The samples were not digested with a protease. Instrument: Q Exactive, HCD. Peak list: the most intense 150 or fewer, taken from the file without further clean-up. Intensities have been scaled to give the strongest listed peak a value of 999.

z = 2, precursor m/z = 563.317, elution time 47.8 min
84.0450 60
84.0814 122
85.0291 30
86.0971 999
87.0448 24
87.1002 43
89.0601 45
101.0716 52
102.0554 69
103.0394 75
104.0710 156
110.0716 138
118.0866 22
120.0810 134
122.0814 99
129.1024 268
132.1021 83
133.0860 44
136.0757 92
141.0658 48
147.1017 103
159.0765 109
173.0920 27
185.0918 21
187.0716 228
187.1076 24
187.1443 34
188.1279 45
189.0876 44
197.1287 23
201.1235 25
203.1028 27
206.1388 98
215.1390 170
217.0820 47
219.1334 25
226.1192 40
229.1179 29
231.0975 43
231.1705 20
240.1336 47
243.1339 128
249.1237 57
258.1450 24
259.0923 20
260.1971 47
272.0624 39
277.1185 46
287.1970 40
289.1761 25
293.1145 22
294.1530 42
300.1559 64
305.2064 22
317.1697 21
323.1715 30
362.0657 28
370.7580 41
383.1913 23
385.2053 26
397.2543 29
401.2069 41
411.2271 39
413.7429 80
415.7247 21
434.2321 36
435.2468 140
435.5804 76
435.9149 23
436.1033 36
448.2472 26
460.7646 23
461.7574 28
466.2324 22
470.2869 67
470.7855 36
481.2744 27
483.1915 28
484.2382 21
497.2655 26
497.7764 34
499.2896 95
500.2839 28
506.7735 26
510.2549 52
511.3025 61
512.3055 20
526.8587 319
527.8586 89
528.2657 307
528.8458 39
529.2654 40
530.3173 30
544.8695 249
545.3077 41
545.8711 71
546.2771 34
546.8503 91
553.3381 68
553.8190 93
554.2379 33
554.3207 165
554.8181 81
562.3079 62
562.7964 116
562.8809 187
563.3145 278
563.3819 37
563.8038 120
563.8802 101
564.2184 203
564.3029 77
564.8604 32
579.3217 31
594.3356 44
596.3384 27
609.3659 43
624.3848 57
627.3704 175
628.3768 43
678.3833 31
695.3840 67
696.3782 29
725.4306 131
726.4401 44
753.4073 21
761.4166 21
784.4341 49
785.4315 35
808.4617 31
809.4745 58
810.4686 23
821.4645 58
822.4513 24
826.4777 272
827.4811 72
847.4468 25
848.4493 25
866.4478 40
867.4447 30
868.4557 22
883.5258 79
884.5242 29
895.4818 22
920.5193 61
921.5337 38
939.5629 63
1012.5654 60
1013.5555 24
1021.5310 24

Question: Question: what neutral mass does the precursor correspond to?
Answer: 1124.619 Da. Working: subtract the proton mass 1.00728 from the m/z, then multiply by 2.

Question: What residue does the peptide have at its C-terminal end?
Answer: The residue is leucine or isoleucine (L/I).

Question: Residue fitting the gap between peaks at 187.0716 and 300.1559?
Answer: A residue mass of 113.0841, that of leucine or isoleucine (L/I), matches the observed gap of 113.0843.

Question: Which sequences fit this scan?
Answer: GEITTLNHKL
Match probability: 99%

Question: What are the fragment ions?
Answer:
m/z 84.0450: Imm-E-H2O
m/z 84.0814: Imm-K-NH3
m/z 86.0971: Imm-L/I
m/z 87.1002: Imm-L/I isotope
m/z 102.0554: Imm-E
m/z 110.0716: Imm-H
m/z 132.1021: y(1)
m/z 159.0765: a(2)
m/z 187.0716: b(2)
m/z 260.1971: y(2)
m/z 300.1559: b(3)
m/z 383.1913: b(4)-H2O
m/z 397.2543: y(3)
m/z 401.2069: b(4)
m/z 413.7429: y(7)++
m/z 470.2869: y(8)++
m/z 470.7855: y(8)++ isotope
m/z 484.2382: b(5)-H2O
m/z 497.7764: b(9)++
m/z 511.3025: y(4)
m/z 512.3055: y(4) isotope
m/z 563.3145: prec++
m/z 624.3848: y(5)
m/z 725.4306: y(6)
m/z 726.4401: y(6) isotope
m/z 808.4617: y(7)-H2O
m/z 826.4777: y(7)
m/z 827.4811: y(7) isotope
m/z 866.4478: b(8)
m/z 867.4447: b(8) isotope
m/z 868.4557: b(8) 2nd isotope
m/z 939.5629: y(8)

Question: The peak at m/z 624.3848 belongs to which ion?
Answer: The signal at m/z 624.3848 corresponds to y(5), namely the last 5 residues (LNHKL), charge 1+.

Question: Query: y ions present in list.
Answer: y1, y2, y3, y4, y5, y6, y7 and y8.

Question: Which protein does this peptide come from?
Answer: Bone marrow stromal antigen 2 (BST2, Q10589), residues 118 to 127.